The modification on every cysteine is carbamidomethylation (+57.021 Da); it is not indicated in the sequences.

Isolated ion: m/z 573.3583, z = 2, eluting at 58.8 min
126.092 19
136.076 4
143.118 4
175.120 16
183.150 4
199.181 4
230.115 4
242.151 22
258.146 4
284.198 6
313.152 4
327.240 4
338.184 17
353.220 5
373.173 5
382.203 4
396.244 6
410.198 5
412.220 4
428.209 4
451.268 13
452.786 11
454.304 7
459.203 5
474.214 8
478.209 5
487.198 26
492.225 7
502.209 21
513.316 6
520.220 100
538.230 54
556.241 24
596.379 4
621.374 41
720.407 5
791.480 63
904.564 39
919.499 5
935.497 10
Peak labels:
126.092,imm(K(ac)-NH3)
136.076,imm(Y)
143.118,imm(K(ac))
175.120,y(1)
242.151,b(3)
284.198,int. GLL
338.184,y(2)
396.244,y(5)++
451.268,y(3)
452.786,y(6)++
454.304,int. LK(ac)K(ac)
621.374,y(4)
791.480,y(5)
904.564,y(6)
Call: AGLLK(ac)K(ac)IYR (confidence 0.90)
Molecular formula: C54H92N14O13
Explained intensity: 45%
Bonds covered: 6 of 8
Protein: Alpha-1,3/1,6-mannosyltransferase ALG2 (ALG2, P43636)
Protein positions: 140-148
Species: Saccharomyces cerevisiae
Residues the ladder does not order: A1-L3

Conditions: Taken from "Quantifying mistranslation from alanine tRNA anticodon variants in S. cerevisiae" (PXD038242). Biological source: Saccharomyces cerevisiae. The sample: material: cells; medium: medium lacking leucine and uracil. Proteins were digested with trypsin. Which instrument and fragmentation? Orbitrap Eclipse and HCD.